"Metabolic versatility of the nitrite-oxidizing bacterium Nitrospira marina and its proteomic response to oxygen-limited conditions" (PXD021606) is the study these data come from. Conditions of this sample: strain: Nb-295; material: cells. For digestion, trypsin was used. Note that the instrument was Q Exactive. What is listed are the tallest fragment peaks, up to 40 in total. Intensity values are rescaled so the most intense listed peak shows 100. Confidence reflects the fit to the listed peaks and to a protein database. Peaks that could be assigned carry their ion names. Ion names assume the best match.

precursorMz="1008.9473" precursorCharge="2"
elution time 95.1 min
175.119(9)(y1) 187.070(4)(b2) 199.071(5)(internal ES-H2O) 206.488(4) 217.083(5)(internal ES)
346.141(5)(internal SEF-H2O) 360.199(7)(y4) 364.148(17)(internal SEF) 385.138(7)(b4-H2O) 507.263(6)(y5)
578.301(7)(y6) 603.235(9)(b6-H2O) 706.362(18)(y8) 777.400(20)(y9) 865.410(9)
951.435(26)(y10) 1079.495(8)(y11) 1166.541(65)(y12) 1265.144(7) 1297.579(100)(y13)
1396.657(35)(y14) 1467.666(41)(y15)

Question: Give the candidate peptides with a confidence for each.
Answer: GESEFAVMSQC(pam)AGAAFGGAR
Certainty: 90%
Other candidates: none found